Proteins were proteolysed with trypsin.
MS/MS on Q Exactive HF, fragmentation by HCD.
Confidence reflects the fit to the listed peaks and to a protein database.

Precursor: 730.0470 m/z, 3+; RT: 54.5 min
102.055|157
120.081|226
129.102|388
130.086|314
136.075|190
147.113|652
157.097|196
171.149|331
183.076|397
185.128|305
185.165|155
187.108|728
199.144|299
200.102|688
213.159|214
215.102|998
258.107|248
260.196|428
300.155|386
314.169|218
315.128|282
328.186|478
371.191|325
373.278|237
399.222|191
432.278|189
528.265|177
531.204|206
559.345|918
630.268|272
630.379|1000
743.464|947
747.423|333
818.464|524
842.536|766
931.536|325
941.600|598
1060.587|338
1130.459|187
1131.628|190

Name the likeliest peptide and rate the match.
{"AQDSEVGDGTTSVVVLAGELLK": "99%"}

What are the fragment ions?
630.379 → y6+
743.464 → y7+
559.345 → y5+
842.536 → y8+
187.108 → int. SV
200.102 → b2+
147.113 → y1+
941.600 → y9+
260.196 → y2+
183.076 → b2-NH3+
129.102 → y1-H2O+
300.155 → int. GEL
171.149 → int. VV-CO
371.191 → int. LAGE
130.086 → y1-NH3+
185.128 → int. LA
199.144 → int. VV
315.128 → b3+
630.268 → b6+
258.107 → int. AGE
373.278 → y3+
213.159 → int. VL
531.204 → b5+
157.097 → int. VG
1130.459 → b12-H2O+
102.055 → imm. E
185.165 → int. VL-CO

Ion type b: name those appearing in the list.
b2, b3, b5 and b6.

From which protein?
CCT-eta (PCOR1329_LOCUS71516, A0ABN9WXP4, Prorocentrum cordatum), residues 87 to 108.